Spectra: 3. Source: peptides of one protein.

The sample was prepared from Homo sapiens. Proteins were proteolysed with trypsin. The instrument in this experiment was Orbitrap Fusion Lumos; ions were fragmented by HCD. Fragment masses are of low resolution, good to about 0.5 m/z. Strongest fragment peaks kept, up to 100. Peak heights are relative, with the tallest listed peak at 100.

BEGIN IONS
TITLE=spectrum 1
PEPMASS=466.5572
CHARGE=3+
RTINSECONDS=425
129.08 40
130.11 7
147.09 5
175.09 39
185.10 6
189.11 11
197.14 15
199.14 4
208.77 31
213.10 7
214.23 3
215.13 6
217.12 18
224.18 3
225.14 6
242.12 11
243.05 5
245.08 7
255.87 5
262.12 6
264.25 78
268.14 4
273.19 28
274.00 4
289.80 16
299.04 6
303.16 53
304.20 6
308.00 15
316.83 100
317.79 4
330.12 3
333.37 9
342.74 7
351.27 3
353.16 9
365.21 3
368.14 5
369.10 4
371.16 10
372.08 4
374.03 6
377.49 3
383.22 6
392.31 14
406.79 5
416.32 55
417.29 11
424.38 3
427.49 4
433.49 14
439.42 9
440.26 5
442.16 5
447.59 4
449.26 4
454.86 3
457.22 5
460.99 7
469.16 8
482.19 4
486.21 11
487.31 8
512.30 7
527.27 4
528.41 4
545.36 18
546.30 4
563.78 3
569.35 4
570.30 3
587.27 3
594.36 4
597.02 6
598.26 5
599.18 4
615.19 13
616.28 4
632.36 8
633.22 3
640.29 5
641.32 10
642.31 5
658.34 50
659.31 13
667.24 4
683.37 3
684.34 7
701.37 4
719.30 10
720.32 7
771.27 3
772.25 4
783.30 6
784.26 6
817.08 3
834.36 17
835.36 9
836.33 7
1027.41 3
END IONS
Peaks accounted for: y1 +R (175.09), y2 +K (303.16), y3 +L (416.32), y3²⁺ (208.77), y4 +E (545.36), y4²⁺ (273.19), y5 +S (632.36), y5²⁺ (316.83), y6 +C[Trioxidation] (783.30), y6²⁺ (392.31), y8 +DE (1027.41), b2 +KL (242.12), b3 +E (371.16), b4 +D (486.21), b5 +E (615.19), y4-H2O (527.27), b2-H2O (224.18), b2-NH3 (225.14), b3-H2O (353.16), b4-NH3 (469.16), y3 isotope (417.29), y4 isotope (546.30), b5 isotope (616.28), y5 isotope (633.22)
Assignment: KLEDEC[Trioxidation]SELKR
Est. probability: 0.90

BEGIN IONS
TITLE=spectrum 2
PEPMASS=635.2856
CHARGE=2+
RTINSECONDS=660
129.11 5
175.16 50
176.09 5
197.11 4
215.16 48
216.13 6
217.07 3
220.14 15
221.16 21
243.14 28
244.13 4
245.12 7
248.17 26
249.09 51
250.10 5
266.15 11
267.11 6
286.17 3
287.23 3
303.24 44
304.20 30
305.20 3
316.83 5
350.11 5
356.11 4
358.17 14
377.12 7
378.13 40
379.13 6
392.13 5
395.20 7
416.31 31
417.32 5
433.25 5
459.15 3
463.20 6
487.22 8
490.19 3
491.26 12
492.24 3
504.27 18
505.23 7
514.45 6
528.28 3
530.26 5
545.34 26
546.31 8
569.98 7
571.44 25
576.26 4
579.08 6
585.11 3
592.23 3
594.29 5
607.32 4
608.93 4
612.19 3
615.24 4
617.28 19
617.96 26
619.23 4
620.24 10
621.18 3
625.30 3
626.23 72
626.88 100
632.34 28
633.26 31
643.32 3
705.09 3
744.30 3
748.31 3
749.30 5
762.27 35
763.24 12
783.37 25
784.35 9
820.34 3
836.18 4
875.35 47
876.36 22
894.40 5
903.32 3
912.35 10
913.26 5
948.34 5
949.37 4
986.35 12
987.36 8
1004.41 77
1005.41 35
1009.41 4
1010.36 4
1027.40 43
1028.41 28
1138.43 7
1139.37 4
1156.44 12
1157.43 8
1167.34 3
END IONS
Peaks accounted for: y1 +R (175.16), y2 +K (303.24), y3 +L (416.31), y4 +E (545.34), y5 +S (632.34), y6 +C[Trioxidation] (783.37), y7 +E (912.35), y8 +D (1027.40), y9 +E (1156.44), b2 +LE (243.14), b3 +D (358.17), b4 +E (487.22), y2-NH3 (286.17), y4-NH3 (528.28), y7-H2O (894.40), y8-H2O (1009.41), y9-H2O (1138.43), b5-H2O (620.24), b7-H2O (836.18), a2 (215.16), a4 (459.15), parent-H2O²⁺ (626.23), y3 isotope (417.32), y4 isotope (546.31), b5-H2O isotope (621.18), y6 isotope (784.35), y7 isotope (913.26), y8 isotope (1028.41), y9 isotope (1157.43)
Assignment: LEDEC[Trioxidation]SELKR
Est. probability: 0.90

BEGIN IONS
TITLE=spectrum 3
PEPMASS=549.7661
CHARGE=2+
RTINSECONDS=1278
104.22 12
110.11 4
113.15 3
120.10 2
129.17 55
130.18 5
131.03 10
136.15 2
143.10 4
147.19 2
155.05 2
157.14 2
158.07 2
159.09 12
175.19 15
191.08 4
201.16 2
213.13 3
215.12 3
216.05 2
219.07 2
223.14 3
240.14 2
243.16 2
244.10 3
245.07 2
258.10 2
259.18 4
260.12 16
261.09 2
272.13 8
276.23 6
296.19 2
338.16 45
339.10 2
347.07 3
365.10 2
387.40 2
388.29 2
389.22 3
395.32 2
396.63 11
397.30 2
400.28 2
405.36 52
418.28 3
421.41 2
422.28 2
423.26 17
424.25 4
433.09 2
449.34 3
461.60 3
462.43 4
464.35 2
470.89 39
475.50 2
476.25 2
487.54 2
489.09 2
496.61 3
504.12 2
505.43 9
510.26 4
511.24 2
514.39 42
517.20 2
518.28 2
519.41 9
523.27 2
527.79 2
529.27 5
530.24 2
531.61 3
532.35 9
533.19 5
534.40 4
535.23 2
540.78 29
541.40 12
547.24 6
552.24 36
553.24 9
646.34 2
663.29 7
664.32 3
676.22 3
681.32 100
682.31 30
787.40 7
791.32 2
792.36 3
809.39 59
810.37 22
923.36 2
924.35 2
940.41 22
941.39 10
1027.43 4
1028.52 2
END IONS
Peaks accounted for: y1 +R (175.19), y2 +T (276.23), y3 +F (423.26), y4 +E (552.24), y5 +E (681.32), y6 +K (809.39), y6²⁺ (405.36), y7 +M (940.41), y7²⁺ (470.89), y8 +S (1027.43), y8²⁺ (514.39), b2 +AS (159.09), b4 +MK (418.28), b5 +E (547.24), b6 +E (676.22), y1-NH3 (158.07), y2-NH3 (259.18), y5-H2O (663.29), y6-NH3 (792.36), y7-NH3 (923.36), y8-H2O²⁺ (505.43), b3-H2O (272.13), b5-H2O (529.27), a2 (131.03), parent-H2O²⁺ (540.78), immonium M (104.22), y3 isotope (424.25), y4 isotope (553.24), y5 isotope (682.31), y6 isotope (810.37), y7 isotope (941.39), y8 isotope (1028.52)
Assignment: ASMKEEFTR
Est. probability: 0.99

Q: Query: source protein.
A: Myosin-7 (MYH7, P12883).